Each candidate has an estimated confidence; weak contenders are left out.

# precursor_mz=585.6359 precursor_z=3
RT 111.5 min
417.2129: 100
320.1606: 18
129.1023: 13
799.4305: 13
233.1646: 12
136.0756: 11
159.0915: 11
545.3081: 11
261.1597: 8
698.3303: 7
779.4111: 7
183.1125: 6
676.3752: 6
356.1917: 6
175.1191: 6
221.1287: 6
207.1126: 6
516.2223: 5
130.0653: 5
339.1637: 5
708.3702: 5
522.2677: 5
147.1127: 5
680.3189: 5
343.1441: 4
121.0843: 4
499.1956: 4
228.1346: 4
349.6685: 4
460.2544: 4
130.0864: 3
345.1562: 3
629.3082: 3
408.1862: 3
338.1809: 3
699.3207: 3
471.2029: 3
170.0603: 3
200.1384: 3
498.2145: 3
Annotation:
ion	m/z
y3	320.1606
y4	417.2129
y5	545.3081
y6	708.3702
y7	779.4111
b2	228.1346
b3	356.1917
b4	516.2223
b5	629.3082
b3-H2O	338.1809
b3-NH3	339.1637
b4-H2O	498.2145
b4-NH3	499.1956
b6-H2O	698.3303
a2	200.1384
FI-CO internal	233.1646
FI internal	261.1597
AYKP internal	460.2544
Imm-Y	136.0756
Ranking:
1) QVQC(cam)ISFIAYKPPGF [99%]
Modified residues: carbamidomethylation on C4
Elemental formula: C83H123N19O21S
Theoretical neutral mass: 1753.8862 Da
Mass error: -0.2 ppm
Explained intensity: 65%
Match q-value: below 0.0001
Neutral mass: 1753.886 Da
Residues the ladder does not order: Q1-V2, S6-I8, P13-F15

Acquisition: Species sampled: Glycine max. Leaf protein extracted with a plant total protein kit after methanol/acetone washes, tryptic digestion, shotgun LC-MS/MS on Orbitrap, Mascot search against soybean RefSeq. Conditions of this sample: material: leaf; setting: growth chamber, vermiculite; time: 28 days after planting. Cleavage enzyme: trypsin. The instrument was Q Exactive HF.